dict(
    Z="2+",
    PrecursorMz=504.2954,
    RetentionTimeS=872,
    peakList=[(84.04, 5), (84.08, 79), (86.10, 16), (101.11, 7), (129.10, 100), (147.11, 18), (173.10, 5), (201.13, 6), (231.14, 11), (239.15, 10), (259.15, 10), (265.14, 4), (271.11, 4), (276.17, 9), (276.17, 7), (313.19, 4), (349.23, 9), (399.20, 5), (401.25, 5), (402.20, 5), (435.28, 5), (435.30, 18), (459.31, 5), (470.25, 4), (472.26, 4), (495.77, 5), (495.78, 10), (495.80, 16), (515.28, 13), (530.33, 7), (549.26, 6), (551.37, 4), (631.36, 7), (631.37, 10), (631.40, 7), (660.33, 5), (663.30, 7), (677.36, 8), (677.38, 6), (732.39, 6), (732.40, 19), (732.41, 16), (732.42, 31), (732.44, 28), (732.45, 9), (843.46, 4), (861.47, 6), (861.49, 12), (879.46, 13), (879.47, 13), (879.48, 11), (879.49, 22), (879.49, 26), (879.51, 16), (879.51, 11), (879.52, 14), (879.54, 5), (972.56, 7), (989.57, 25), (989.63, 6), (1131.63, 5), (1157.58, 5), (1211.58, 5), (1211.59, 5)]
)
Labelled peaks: imm(Q-NH3) at 84.04, imm(L/I) at 86.10, a1 at 101.11, y1-H2O at 129.10, y1 at 147.11, b2 at 276.17, TTAQ internal at 402.20, precursor-NH3^2 at 495.78, y5 at 530.33, y6 at 631.37, b6-NH3 at 660.33, b6 at 677.36, y7 at 732.42, b8-H2O at 843.46, b8 at 861.49, y8 at 879.49
Leading candidate: KFTTAQLAK
Conf.: 99%
Modifications: none; Chemical formula: C46H78N12O13; Monoisotopic mass: 1006.5811 Da; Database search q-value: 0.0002; Observed mass: 1006.576 Da

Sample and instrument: Taxon: Streptomyces globisporus. Streptomyces isolates from the rhizosphere of wild medicinal plants are screened for novel bioactive compounds, with shotgun proteomics used to support discovery and characterization. Isolates were grown in ISP-4 broth for three days and their intracellular proteins were profiled. Recorded for this sample: material: mycelium; setting: rhizosphere isolate of wild medicinal plants; medium: ISP-4 broth; time: 3 days growth; extract: intracellular proteins, tryptic digest. The digest was prepared with trypsin. Tandem mass spectra were obtained on TripleTOF 5600.